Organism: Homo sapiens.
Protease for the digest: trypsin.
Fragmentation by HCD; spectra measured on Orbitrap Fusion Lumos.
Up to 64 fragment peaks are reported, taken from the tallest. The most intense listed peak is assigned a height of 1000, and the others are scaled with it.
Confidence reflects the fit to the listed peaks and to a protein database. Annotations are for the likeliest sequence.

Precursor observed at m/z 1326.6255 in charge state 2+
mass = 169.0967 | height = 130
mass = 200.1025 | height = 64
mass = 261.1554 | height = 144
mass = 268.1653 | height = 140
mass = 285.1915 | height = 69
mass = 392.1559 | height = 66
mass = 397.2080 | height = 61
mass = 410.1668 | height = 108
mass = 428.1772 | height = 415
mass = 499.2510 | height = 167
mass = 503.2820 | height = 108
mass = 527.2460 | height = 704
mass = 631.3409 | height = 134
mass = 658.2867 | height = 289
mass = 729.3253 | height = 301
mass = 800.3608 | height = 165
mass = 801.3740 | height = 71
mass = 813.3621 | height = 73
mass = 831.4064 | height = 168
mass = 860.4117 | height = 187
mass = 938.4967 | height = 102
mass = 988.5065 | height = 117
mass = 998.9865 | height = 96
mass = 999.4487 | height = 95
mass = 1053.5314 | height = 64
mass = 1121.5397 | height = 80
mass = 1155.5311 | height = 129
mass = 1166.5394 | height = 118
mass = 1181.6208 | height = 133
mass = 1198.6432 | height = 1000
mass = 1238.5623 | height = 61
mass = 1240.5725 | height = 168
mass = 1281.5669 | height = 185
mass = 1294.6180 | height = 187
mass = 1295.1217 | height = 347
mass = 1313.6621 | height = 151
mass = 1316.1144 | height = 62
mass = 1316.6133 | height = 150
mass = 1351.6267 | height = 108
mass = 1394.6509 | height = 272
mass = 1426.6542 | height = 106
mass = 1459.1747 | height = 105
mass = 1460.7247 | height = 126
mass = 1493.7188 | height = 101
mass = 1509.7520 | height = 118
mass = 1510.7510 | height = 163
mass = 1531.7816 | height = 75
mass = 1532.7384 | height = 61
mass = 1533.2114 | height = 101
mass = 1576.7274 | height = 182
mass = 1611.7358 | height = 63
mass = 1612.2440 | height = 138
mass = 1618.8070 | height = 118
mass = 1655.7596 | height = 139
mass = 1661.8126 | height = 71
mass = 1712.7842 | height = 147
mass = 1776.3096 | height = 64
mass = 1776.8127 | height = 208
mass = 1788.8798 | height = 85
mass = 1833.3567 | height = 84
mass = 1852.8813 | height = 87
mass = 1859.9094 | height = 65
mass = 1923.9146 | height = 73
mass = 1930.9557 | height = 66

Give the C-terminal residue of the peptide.
Lysine (K).

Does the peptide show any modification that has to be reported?
Yes, specifically cyclisation to pyroglutamate on the N-terminus and oxidation on M10.

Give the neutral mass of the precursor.
Applying (m/z − 1.00728) × 2 yields 2651.236 Da.

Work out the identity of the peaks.
261.1554 -> y2 | 410.1668 -> b4-18 | 428.1772 -> b4 | 499.2510 -> a5 | 503.2820 -> y4 | 527.2460 -> b5 | 658.2867 -> b6 | 729.3253 -> b7 | 800.3608 -> b8 | 860.4117 -> y7 | 988.5065 -> y8 | 1181.6208 -> y10-17 | 1198.6432 -> y10 | 1294.6180 -> prec-64^2 | 1295.1217 -> prec-64^2 13C | 1313.6621 -> y11 | 1531.7816 -> y13 | 1618.8070 -> y14 | 1788.8798 -> y16-64 | 1852.8813 -> y16 | 1859.9094 -> y17-64 | 1923.9146 -> y17 | 1930.9557 -> y18-64

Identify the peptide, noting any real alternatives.
(pyro)-QSTQVMAASM(ox)SAFDPLKNQDEINK
Confidence: high

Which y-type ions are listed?
y2, y4, y7, y8, y10, y11, y13, y14, y16 and y17.

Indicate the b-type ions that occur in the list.
b4, b5, b6, b7 and b8.

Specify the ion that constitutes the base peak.
For m/z 1198.6432, the assignment is y10: the last 10 residues (PLKNQDEINK), charge 1+.

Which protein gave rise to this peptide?
Protein TFG (TFG, Q92734), residues 156 to 179.